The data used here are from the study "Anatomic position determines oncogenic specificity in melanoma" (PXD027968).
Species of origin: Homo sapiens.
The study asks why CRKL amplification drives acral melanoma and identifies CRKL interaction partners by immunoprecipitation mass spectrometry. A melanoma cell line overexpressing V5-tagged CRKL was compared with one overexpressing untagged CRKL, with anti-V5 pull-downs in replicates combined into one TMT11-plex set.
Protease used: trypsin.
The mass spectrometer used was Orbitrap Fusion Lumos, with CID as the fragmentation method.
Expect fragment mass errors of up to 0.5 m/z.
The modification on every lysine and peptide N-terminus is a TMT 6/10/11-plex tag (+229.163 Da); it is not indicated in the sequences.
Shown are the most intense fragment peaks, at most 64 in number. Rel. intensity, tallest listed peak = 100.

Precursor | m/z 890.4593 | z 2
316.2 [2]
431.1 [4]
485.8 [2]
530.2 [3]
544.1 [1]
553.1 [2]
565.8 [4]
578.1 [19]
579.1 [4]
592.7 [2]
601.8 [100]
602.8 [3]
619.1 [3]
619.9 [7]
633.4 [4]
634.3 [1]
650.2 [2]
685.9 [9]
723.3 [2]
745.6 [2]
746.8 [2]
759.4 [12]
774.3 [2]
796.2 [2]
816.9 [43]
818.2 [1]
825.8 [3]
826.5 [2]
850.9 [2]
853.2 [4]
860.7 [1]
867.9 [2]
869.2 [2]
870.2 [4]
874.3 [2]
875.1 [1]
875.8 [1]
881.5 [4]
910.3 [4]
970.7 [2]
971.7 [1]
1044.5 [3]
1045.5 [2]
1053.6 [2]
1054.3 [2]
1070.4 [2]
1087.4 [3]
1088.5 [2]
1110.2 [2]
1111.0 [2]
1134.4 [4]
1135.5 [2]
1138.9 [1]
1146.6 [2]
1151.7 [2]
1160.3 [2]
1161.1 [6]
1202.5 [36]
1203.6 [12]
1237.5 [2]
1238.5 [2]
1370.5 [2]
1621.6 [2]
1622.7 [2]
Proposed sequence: GSRPLLSFDPAFDE
Reliability: 99%
Mods: only the fixed ones
Precursor error: -0.1 ppm
Bonds covered: 7 of 13
Organism: Homo sapiens
Observed mass: 1778.904 Da
Stretches of unproven order: G1-R3, P4-F8
Annotation: {"b9 2+": 601.8, "b13 2+": 816.9, "b9": 1202.5, "y5": 578.1, "b12 2+": 759.4, "b9 M+1": 1203.6, "b11 2+": 685.9, "parent-H2O 2+": 881.5, "y5 M+1": 579.1, "b3": 530.2, "b8": 1087.4, "b10 2+": 650.2, "b5-NH3": 723.3, "b8 M+1": 1088.5}